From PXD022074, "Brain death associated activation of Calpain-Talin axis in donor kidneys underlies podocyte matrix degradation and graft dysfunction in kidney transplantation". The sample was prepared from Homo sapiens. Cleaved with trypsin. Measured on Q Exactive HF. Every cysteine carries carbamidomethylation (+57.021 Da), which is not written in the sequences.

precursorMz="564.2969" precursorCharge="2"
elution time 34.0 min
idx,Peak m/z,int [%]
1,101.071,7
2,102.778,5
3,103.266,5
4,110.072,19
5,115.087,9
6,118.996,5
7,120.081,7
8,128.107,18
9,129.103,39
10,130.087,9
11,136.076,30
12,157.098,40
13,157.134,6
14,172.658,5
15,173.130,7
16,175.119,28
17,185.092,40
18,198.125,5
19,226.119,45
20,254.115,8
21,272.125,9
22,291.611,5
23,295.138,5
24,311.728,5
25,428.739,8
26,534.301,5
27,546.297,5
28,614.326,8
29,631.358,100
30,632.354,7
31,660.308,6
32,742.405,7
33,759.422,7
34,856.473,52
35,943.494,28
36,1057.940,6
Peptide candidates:
#1 SPSPQPPYVR	99%
Bond coverage: 6 of 9
Protein's organism: Homo sapiens
Stretches of unproven order: S1-P2, P7-V9
What each peak is: 175.119 is y1, 534.301 is y4, 631.358 is y5, 759.422 is y6, 856.473 is y7, 428.739 is y7 2+, 943.494 is y8, 185.092 is b2, 272.125 is b3, 614.326 is y5-NH3, 254.115 is b3-H2O, 157.098 is a2, 198.125 is internal-PQ-CO, 226.119 is internal-PQ, 101.071 is imm(Q), 136.076 is imm(Y)